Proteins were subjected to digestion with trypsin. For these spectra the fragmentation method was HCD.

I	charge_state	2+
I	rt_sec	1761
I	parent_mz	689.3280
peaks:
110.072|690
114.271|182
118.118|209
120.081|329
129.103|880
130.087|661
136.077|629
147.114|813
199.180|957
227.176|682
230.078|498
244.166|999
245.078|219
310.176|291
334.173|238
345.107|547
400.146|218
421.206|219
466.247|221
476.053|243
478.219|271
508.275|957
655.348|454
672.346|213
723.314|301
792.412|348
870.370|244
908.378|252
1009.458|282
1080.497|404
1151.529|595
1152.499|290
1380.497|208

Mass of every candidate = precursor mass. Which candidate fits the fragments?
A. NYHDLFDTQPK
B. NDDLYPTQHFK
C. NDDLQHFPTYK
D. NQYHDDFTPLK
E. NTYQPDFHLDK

(C)
The b and y ions that match come to 2 for A, 3 for B, 9 for C, 1 for D and 1 for E.

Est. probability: 0.99
Annotation: 110.072 imm(H), 120.081 imm(F), 129.103 y1-H2O, 130.087 y1-NH3, 136.077 imm(Y), 147.114 y1, 230.078 b2, 310.176 y2, 345.107 b3, 508.275 y4, 655.348 y5, 723.314 b6, 792.412 y6, 870.370 b7